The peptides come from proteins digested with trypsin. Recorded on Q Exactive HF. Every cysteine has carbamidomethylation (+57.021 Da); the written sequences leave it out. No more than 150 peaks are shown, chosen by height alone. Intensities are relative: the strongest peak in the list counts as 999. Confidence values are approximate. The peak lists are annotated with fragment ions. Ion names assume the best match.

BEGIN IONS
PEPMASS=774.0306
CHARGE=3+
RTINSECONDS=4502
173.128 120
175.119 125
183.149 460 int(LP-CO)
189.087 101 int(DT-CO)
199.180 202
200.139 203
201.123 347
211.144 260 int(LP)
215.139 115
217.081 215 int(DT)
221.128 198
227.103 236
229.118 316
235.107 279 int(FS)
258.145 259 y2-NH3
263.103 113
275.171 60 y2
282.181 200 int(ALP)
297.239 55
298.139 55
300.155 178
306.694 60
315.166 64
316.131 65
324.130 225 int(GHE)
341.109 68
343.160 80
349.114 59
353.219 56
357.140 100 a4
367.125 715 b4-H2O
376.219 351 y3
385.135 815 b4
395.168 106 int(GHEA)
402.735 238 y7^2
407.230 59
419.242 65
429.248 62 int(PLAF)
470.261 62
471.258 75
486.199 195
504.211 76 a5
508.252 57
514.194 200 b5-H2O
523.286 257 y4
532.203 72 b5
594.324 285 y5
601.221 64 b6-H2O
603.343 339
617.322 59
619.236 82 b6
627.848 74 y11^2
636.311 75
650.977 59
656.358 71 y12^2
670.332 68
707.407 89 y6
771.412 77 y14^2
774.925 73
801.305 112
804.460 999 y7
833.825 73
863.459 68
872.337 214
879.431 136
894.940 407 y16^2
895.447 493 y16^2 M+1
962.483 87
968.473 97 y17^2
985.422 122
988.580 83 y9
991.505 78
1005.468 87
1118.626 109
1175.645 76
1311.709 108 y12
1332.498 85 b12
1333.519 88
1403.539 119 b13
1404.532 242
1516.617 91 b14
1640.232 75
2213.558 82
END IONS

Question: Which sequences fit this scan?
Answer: (pyro)-QGDTFSCMVGHEALPLAFTQK 99%